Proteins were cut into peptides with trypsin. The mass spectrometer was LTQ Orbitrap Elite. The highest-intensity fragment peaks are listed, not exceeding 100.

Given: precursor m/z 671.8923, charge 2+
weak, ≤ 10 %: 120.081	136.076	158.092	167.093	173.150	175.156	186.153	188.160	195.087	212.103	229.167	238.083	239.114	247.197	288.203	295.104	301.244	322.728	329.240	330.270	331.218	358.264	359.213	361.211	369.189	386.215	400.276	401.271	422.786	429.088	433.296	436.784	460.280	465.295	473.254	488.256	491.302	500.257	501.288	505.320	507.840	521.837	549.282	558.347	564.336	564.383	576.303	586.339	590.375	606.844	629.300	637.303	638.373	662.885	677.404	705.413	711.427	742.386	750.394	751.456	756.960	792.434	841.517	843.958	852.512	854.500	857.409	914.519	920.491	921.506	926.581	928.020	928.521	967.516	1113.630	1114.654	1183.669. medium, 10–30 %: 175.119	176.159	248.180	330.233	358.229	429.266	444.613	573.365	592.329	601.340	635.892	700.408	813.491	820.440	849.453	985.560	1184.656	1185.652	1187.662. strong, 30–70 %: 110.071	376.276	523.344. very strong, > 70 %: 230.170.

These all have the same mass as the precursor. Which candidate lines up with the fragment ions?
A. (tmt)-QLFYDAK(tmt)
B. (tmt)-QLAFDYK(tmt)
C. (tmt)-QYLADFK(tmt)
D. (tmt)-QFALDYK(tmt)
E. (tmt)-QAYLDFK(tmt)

E; (tmt)-QAYLDFK(tmt). The counts of b and y ions that match are 4 for A, 4 for B, 8 for C, 4 for D and 12 for E.

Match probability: 99%
Fragment matches: 120.081 = imm(F), 136.076 = imm(Y), 230.170 = tag ion, 330.233 = a1, 358.229 = b1, 358.264 = y1-H2O, 376.276 = y1, 401.271 = a2, 429.266 = b2, 523.344 = y2, 564.336 = a3, 592.329 = b3, 638.373 = y3, 662.885 = p-H2O++, 705.413 = b4, 751.456 = y4, 820.440 = b5, 914.519 = y5, 967.516 = b6, 985.560 = y6